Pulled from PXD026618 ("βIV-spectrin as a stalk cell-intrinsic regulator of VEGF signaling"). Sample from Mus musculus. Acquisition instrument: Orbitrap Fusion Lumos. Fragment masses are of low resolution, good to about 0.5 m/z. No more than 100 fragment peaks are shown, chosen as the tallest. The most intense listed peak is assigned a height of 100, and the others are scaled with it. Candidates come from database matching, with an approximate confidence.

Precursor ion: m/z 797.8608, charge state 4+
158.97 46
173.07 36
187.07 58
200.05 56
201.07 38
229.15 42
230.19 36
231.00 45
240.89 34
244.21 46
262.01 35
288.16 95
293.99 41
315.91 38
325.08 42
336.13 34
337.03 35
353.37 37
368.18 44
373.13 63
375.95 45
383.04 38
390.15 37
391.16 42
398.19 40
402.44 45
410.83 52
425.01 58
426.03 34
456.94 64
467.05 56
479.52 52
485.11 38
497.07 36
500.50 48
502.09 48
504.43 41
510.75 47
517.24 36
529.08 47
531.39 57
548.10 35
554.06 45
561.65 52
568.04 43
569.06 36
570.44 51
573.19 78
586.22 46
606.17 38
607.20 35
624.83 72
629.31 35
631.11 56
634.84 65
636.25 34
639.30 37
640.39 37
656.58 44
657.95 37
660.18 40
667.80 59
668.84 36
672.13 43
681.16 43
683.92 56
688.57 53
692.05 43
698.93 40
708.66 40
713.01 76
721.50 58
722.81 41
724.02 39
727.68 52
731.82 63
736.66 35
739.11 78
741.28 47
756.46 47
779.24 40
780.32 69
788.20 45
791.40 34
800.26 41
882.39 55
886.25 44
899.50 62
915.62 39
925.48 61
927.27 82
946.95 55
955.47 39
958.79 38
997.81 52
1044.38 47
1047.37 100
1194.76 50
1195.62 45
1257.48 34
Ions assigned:
  288.16 y2
  373.13 b2
  573.19 y5
  882.39 b7
Match: EY[Phospho]MALGHS[Phospho]FDIVEDETGHIVLVPSTVK[Acetyl] (probable, 95%)
Molecular formula: C136H212N32O50P2S; Monoisotopic mass: 3187.4226 Da; Precursor mass error: -2.7 ppm; Matched intensity: 6%